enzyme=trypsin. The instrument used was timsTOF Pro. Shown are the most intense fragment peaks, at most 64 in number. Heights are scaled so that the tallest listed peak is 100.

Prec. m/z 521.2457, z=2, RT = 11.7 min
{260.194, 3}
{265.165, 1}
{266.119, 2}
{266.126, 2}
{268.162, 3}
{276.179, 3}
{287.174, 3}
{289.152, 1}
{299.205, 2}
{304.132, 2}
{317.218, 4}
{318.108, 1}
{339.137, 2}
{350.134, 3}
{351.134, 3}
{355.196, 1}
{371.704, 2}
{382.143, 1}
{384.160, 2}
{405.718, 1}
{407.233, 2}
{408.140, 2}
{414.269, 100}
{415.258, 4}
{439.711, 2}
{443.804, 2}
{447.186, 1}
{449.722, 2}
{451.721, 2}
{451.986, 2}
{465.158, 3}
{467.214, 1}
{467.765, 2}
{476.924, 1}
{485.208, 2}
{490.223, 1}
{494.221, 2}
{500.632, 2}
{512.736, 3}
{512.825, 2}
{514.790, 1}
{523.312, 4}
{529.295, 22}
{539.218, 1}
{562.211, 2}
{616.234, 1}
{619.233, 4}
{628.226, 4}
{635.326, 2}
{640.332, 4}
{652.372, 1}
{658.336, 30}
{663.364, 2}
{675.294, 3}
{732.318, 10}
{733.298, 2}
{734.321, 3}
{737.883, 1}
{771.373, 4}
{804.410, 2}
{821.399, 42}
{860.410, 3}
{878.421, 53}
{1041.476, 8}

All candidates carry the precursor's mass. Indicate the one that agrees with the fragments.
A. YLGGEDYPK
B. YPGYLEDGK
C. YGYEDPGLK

YGYEDPGLK (C). Ion matches (b and y): 3 for A, 2 for B and 10 for C.

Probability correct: 99%
What each peak is: y4 at 414.269; y8 at 878.421; y7 at 821.399; y6 at 658.336; y5 at 529.295; prec at 1041.476; y6-H2O at 640.332; b5 at 628.226; y3 at 317.218; y8-H2O at 860.410; prec-NH3^2+ at 512.736; internal GYED at 465.158; internal GYE at 350.134; internal PGL at 268.162; y2 at 260.194; b3 at 384.160; internal YED at 408.140; y8^2+ at 439.711; y3-H2O at 299.205